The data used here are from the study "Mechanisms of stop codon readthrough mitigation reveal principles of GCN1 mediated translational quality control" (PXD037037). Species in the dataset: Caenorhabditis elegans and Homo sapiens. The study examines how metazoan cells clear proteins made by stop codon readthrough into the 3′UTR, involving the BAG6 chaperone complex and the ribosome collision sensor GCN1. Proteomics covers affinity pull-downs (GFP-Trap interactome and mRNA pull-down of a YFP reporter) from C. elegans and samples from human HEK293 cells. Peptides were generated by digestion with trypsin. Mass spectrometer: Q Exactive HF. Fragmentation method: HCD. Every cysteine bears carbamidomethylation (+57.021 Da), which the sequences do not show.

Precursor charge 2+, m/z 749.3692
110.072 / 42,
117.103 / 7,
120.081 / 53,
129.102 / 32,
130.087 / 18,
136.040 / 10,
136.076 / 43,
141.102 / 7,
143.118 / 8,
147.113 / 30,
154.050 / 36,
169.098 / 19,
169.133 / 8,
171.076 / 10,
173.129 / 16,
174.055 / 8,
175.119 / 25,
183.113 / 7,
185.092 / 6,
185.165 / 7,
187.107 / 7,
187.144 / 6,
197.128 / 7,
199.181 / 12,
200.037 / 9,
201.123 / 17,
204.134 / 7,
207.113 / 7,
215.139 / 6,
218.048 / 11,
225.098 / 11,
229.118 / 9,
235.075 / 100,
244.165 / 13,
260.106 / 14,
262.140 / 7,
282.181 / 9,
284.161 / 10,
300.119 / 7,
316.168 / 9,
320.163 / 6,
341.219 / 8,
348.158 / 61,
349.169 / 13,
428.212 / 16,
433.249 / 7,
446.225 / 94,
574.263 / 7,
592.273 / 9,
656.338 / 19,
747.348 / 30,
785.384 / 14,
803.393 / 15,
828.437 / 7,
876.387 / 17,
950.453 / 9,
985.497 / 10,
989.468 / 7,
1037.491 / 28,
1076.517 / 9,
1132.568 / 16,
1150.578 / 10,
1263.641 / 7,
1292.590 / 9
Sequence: SM[Oxidation]LISFGSNVPSDK (0.99)
Modified residues: oxidation on M2 | Chemical formula: C64H104N16O23S | Monoisotopic mass: 1496.7181 Da | Share of listed intensity explained: 56% | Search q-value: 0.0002 | From protein: UDP-glucuronosyltransferase (ugt-26, H2KYQ0) | Taxon: Caenorhabditis elegans | Order not shown by the fragments: S1-M2, G7-V10
Assignments: imm. F at 120.081 | y1-H2O at 129.102 | y1-NH3 at 130.087 | y1 at 147.113 | int(VP-CO) at 169.133 | b2-CH4SO at 171.076 | int(IS-CO) at 173.129 | int(IS-H2O) at 183.113 | int(PS) at 185.092 | int(VP) at 197.128 | int(IS) at 201.123 | b2 at 235.075 | y2 at 262.140 | b3-CH4SO at 284.161 | int(PSD) at 300.119 | a3 at 320.163 | b3 at 348.158 | y3 at 349.169 | y4-H2O at 428.212 | y4 at 446.225 | y8-H2O at 785.384 | y8 at 803.393 | y9 at 950.453 | y10 at 1037.491 | y11-H2O at 1132.568 | y11 at 1150.578